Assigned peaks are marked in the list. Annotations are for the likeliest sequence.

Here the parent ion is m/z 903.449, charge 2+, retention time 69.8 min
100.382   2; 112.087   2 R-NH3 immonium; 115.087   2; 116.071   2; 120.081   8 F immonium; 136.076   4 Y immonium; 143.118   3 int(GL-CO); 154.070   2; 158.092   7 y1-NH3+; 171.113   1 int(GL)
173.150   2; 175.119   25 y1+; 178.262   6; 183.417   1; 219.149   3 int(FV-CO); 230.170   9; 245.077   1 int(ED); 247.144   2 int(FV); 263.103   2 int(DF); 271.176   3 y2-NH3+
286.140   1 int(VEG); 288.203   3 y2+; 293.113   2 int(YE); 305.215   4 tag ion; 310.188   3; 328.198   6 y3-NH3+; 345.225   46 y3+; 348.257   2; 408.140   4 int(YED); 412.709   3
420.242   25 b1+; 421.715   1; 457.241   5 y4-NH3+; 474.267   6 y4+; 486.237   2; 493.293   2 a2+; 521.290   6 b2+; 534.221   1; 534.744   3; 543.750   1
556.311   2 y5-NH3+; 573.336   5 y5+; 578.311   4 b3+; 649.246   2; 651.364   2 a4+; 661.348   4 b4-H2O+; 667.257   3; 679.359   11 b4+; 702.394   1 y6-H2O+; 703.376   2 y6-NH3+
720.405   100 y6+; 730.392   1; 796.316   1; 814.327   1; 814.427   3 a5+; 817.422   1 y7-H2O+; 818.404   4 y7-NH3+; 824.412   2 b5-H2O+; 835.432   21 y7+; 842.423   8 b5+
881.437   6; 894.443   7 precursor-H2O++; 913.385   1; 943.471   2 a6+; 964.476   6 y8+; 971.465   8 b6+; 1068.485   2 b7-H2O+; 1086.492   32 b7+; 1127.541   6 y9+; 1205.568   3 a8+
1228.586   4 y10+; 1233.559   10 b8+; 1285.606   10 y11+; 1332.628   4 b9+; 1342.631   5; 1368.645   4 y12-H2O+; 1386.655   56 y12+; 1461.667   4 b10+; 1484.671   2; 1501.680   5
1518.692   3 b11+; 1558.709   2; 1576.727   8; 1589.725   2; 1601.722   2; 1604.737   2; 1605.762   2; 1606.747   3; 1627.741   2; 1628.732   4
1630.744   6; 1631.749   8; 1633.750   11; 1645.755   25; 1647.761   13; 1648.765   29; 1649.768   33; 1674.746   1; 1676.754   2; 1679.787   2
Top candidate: (tmtpro)-DTGTYEDFVEGLR (prob. 99%)
PTMs: a TMTpro tag on the N-terminus
Calculated mass: 1804.8804 Da
Explained intensity: 69%
Backbone bonds with an ion: 12 of 12
Stretches of unproven order: none

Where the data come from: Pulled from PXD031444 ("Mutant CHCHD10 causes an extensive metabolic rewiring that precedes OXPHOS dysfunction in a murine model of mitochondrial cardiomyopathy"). Species sampled: Mus musculus. The sample was digested using trypsin. Precursors were fragmented using HCD; instrument: Orbitrap Fusion Lumos.